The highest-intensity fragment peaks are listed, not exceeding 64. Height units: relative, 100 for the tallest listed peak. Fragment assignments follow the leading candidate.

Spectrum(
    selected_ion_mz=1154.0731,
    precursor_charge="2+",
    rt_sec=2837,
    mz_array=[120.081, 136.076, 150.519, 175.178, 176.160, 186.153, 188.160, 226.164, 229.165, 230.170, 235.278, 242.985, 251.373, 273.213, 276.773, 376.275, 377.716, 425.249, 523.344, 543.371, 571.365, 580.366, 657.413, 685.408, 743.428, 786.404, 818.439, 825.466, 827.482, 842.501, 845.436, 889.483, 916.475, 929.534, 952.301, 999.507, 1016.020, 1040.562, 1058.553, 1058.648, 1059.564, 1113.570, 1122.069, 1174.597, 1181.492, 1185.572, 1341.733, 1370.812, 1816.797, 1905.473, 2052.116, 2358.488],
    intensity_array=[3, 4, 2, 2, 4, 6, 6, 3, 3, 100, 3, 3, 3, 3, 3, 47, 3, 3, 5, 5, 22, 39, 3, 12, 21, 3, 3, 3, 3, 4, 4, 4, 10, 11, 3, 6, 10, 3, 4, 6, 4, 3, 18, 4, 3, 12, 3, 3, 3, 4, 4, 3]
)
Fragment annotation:
376.275  y1
523.344  y2
580.366  y3
743.428  y4
842.501  y5
929.534  y6
571.365  b2
685.408  b3
845.436  b4
916.475  b5
825.466  y5-NH3
1040.562  y7-H2O
999.507  b6-CH4SO
1185.572  b8-CH4SO
543.371  a2
657.413  a3
1122.069  parent-CH4SO^2
120.081  immonium F
136.076  immonium Y
230.170  whole tag
ID: (+229.16)-IK(+100.02)NC(+57.02)AM(+15.99)ADESVYGFK(+229.16)
Chance of being right: 0.90
Modified residues: a TMT 6/10/11-plex tag on the N-terminus, succinylation on K2, carbamidomethylation on C4, oxidation on M6 and a TMT 6/10/11-plex tag on K15 | Molecular formula: C95[13C]8H161N21[15N]2O32S2 | Calculated monoisotopic mass: 2306.1329 Da | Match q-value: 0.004 | Taxon: Mus musculus | Residues whose order the peaks leave open: I1-K2, M6-E9

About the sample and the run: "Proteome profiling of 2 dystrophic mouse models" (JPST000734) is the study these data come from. Sample source (organism): Mus musculus. The sample: strain: C57BL/6 background; material: tibialis anterior muscle; health: mixed: healthy and Duchenne muscular dystrophy models; time: 80 weeks of age; multiplexed genotypes: wild type, mdx, mdx52 (3 mice each); fraction: IEF fraction 26. Proteins were cut into peptides with trypsin. Data were collected with HCD fragmentation on Q Exactive.